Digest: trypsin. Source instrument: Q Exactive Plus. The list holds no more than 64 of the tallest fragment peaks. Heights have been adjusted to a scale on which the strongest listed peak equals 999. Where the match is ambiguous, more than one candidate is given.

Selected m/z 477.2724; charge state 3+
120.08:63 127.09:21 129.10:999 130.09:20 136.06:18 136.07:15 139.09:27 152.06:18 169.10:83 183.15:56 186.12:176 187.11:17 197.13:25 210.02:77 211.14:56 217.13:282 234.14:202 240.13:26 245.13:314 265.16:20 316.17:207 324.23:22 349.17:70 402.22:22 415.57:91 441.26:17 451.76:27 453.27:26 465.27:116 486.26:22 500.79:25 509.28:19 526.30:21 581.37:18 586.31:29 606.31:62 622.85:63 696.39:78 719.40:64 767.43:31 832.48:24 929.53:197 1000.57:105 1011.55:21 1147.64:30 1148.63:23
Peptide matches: {"GKPFAPLLEKN(deam)SK": "99%"}
Calculated mass: 1428.7977 Da
Mass error: -1.6 ppm
Matched intensity: 71%
Residues the ladder does not order: G1-K2, E9-K10, S12-K13
Fragment ions: y2 at 234.14, y3 at 349.17, y5 at 606.31, y6 at 719.40, y7 at 832.48, y8 at 929.53, y8²⁺ at 465.27, y9 at 1000.57, y9²⁺ at 500.79, y10 at 1147.64, y11²⁺ at 622.85, y11³⁺ at 415.57, b2 at 186.12, y1-H2O at 129.10, y1-NH3 at 130.09, b2-NH3 at 169.10, internal PFA at 316.17, internal PLL at 324.23, internal PLLE at 453.27, internal LEKN(deam) at 486.26, internal PFAPL at 526.30, internal PLLEK at 581.37, internal PLLEKN(deam) at 696.39, imm. F at 120.08